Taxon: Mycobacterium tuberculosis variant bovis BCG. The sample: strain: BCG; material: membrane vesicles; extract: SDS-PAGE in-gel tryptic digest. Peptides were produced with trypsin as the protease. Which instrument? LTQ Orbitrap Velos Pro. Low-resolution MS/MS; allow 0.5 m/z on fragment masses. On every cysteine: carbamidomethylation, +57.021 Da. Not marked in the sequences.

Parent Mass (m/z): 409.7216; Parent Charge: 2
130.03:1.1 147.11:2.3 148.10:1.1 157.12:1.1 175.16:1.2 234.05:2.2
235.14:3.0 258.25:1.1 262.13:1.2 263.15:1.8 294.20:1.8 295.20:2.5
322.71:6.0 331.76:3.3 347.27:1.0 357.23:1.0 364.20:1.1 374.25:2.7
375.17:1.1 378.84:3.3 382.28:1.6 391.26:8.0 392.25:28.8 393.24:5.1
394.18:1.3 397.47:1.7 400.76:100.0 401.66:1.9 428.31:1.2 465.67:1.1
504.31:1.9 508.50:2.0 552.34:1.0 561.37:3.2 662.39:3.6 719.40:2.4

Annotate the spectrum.
331.76 y6++
374.25 y3-NH3+
391.26 y3+
400.76 p-H2O++
561.37 y5+
662.39 y6+
719.40 y7+

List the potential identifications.
VGTGLSER
Match probability: 99%
Other candidates: n/a

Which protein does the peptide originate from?
Multifunctional non-homologous end joining DNA repair protein LigD (ligD, P9WNV3), residues 679 to 686.